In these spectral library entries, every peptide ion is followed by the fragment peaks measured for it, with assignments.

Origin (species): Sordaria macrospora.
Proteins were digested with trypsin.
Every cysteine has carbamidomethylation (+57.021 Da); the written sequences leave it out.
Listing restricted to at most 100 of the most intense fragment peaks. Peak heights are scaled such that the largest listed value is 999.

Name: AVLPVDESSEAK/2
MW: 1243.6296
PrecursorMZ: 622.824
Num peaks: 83
86.0947 375 immonium L/I
102.0553 20 immonium E
110.0717 38
120.0814 17
126.4932 11
129.1022 138 y(1)-18
130.0868 31 y(1)-17
136.0760 43
143.1180 263 a(2)
147.1127 72 y(1)
155.0814 12
159.1131 10
169.0979 13
169.1336 185 internal PV-28
171.1130 545 b(2)
175.1195 12
183.1490 25 internal LP-28
187.1081 27
196.5920 47
197.1286 114 internal PV
211.1445 36 internal LP
215.1387 70
218.1503 91 y(2)
225.1224 20
239.1752 60
243.1349 42
244.0923 11
262.1405 71
268.1655 13
284.1965 91 b(3)
296.1967 28
301.1508 12
312.1545 57 internal PVD
324.1920 45
347.1902 11 y(3)
375.2261 18
395.1949 11
403.1565 16
411.2272 16
434.2233 30 y(4)
441.1988 39 internal PVDE
446.2598 40
481.2275 539 y(9)^2
508.2377 11
521.2587 65 y(5)
528.2300 19 internal PVDES
530.2592 42
530.7595 97
537.7701 129 y(10)^2
561.2898 20
586.3536 14
587.2666 11
596.2977 23
619.2195 11
629.2598 12
648.3204 125
650.2982 79 y(6)
698.3190 11
719.3654 81
720.3600 31
726.2941 38
744.3046 49
756.3851 16
765.3282 443 y(7)
782.4779 21
815.3404 41
816.3733 12
831.4380 12
833.3927 19
834.3976 50
864.3911 205 y(8)
865.4100 11
885.4440 45
902.4213 21
903.4138 86
920.4235 39
921.4344 120
925.4682 15
943.4342 19 y(9)-18
944.5212 13
961.4475 999 y(9)
1002.4854 35
1074.5457 94
Probability: 0.99

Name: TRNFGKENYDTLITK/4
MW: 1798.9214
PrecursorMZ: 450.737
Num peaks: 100
126.4274 12
126.4518 22
126.4708 20
129.1022 469 y(1)-18
130.0862 213 y(1)-17
136.0756 999 immonium Y
141.1386 25
142.1227 14
147.1127 381 y(1)
169.1340 15
175.1184 20
181.1257 22 y(3)^2
185.1275 14
187.1436 219 internal TL-28
189.0853 17
197.1281 17 internal TL-18
199.0706 23
199.1800 69
212.1389 23
215.1384 209 internal TL
217.1164 14
225.1591 57
226.0820 27 internal EN-18
230.1493 186 y(2)-18
233.0921 46
234.1233 16
237.6262 13
237.6709 15 y(4)^2
241.1289 81 b(2)-17
244.0922 19 internal EN
246.1395 58
248.1600 863 y(2)
250.1183 52
258.1556 91 b(2)
261.0880 13
264.1345 18
279.0969 24 internal YD
284.1597 18
292.1287 16
309.1536 89
312.1548 56 internal DTL-18
325.2247 15
328.2225 25 internal TLI
330.1682 24 internal DTL
343.2322 29 y(3)-18
344.2037 13 a(3)
355.8396 18
361.2438 656 y(3)
371.2390 56
372.1988 191 b(3)
401.1976 14
427.5369 20
441.7376 79
442.7201 20
460.2381 26
474.3278 296 y(4)
488.2270 18
491.2731 42 a(4)
518.2225 23
519.2669 145 b(4)
524.7651 15
538.2560 19
546.7623 74 b(9)-18^2
547.2544 96 b(9)-17^2
548.2949 18 a(5)
559.2639 45 b(5)-17
564.2825 36
568.7740 15
575.3762 332 y(5)
576.2880 481 b(5)
593.3143 281
604.2830 17 b(10)-18^2
604.7731 61 b(10)-17^2
632.8046 73
633.2930 30
646.2852 20
654.7996 83 b(11)-18^2
655.2906 35 b(11)-17^2
672.3926 58 y(6)-18
687.3520 18 b(6)-17
688.8304 27
690.4019 133 y(6)
697.3404 28
704.3846 129 b(6)
787.3959 19
801.3971 25
805.4141 25
815.4174 155 b(7)-18
833.4215 152 b(7)
912.4332 45
930.4307 249
947.4569 731
964.4718 17
1065.5034 100
1082.5343 201 a(9)
1110.5281 305 b(9)
1225.5583 327 b(10)
1326.6046 39 b(11)
1393.6836 95
1611.2190 18
Probability: 0.99

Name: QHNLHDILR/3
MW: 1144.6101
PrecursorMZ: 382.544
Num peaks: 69
80.9127 23
84.0446 168 immonium Q-17
84.0810 107
86.0968 767 immonium L/I
88.4672 23
101.0710 100 a(1)
110.0713 999 immonium H
112.0866 31 immonium R-17
120.0806 127
122.3865 25
126.4156 24
126.4381 30
126.4549 54
129.1020 132
130.5572 25
136.0754 60
166.0607 60
169.1321 49
175.1190 315 y(1)
187.1437 535
198.5164 65
200.1396 42
221.1022 195
227.2867 28
229.1172 46 internal DI
231.0964 99
234.1254 29
248.1132 106 b(2)-18
249.0985 225 b(2)-17
251.1485 30 internal LH
252.1085 50 internal HN
267.1058 34
271.1772 37 y(2)-17
272.1326 37
273.3622 31
279.6600 36
288.2021 164 y(2)
292.6568 38
293.1453 218
304.4848 69
307.1453 59 b(5)-17^2
327.1896 145 y(5)^2
347.1759 34
348.1666 37
362.1539 223 b(3)-18
363.1384 176 b(3)-17
364.6564 52 b(6)-17^2
371.2388 143
376.5417 51 parent-18^3
376.8678 110 parent-17^3
378.6878 48
387.6937 37
401.2879 298 y(3)
419.2017 39
421.2542 58
425.4850 33
456.2240 39
469.2348 37
475.2416 165 b(4)-18
506.3089 39
506.4904 36
516.3123 819 y(4)
534.3027 160
550.2619 730
565.2923 40
653.3707 192 y(5)
663.3429 253
728.3140 53 b(6)-17
774.3861 52
Probability: 0.99

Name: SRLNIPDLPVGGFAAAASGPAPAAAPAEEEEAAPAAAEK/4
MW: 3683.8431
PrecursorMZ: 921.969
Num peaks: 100
258.1452 24 y(2)-18
259.0926 30 internal EE
276.1566 26 y(2)
283.1763 36
298.1390 69 internal PAE
311.1714 148 internal PVGG
326.1710 62 internal IPD
337.1862 30 internal PAPA
347.1926 74 y(3)
382.2085 27
388.1353 20 internal EEE
408.2246 40 internal PAPAA
418.2287 53 y(4)
427.1816 90 internal PAEE
430.2483 26
440.2137 56 internal NIPD
458.2350 24
465.2446 22
471.2671 23 b(4)
479.2614 88 internal PAPAAA
481.2404 20
489.2656 20 y(5)
522.2933 39 internal PDLPV
529.2756 25 internal PVGGFA
534.2682 30
536.2841 65
552.2751 23
556.2233 59 internal PAEEE
556.3545 66 a(5)
584.3516 262 b(5)
586.3171 599 y(6)
600.3151 29
605.3030 54
610.3524 57 b(12)^2
623.3147 82
657.3580 284 y(7)
671.3496 31
676.3420 32
685.2686 79 internal PAEEEE
694.3522 58
698.3640 24
728.3947 217 y(8)
742.3745 29
746.4002 19 b(15)-17^2
756.2957 56
765.3917 47
776.4249 26
796.4298 159 b(7)
827.3394 70
836.4296 25
854.4472 30
857.4385 184 y(9)
909.5161 307 b(8)
925.4781 39
968.4894 22
986.4793 172 y(10)
995.4349 25
996.5121 26
1006.5694 28 b(9)
1066.4615 28
1077.6371 21 a(10)
1105.6389 121 b(10)
1115.5256 121 y(11)
1128.6163 23
1137.1121 26 b(25)^2
1137.5879 68
1162.6692 25 b(11)
1183.6504 28
1219.6792 75 b(12)
1244.5640 94 y(12)
1315.6040 46 y(13)
1316.5879 25
1324.7039 57
1366.7454 166 b(13)
1379.6685 24 y(31)-18^2
1394.6481 39 y(14)-18
1409.7849 41 a(14)
1412.6498 999 y(14)
1437.7842 244 b(14)
1466.7744 51
1483.6888 137 y(15)
1508.8259 283 b(15)
1537.8136 51
1554.7358 39 y(16)
1561.8257 31
1579.8475 225 b(16)
1622.8894 24
1625.7404 21
1650.9058 218 b(17)
1722.8201 257 y(18)
1737.9377 130 b(18)
1776.9327 53 b(19)-18
1794.9556 84 b(19)
1890.9039 118 y(20)
1945.0011 33
1947.9276 87 y(21)
1963.0436 123 b(21)
2033.9325 21
2202.1514 58 b(24)
2256.1746 25 b(25)-17
Probability: 0.99

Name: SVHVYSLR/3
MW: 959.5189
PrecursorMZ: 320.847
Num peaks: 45
70.0288 30
70.0655 45
72.0814 560 immonium V
86.0971 103 immonium L/I
87.0558 37
91.3327 28
110.0715 662 immonium H
114.0914 33
119.0489 22
126.4213 33
126.4606 35
136.0755 973 immonium Y
158.0927 84 y(1)-17
159.1125 385 a(2)
164.1189 34
166.0609 180
173.1286 140 internal SL-28
175.1187 483 y(1)
187.1068 24 b(2)
197.9883 61
201.1231 63 internal SL
209.1390 341 internal VH-28
220.1074 151
237.1343 567 internal VH
237.9412 24
271.1755 30 y(2)-17
279.6554 57
288.2020 313 y(2)
306.1550 314 b(3)-18
324.1654 618 b(3)
336.2024 92 internal VHV
340.2006 30
358.2063 28 y(3)-17
359.3149 29
375.2343 999 y(3)
377.2231 28
387.7153 216 y(6)^2
395.2403 37 a(4)
423.2348 101 b(4)
442.2090 63
448.3811 31
489.5694 39
520.2819 46 y(4)-18
538.2985 653 y(4)
637.3672 560 y(5)
Probability: 0.99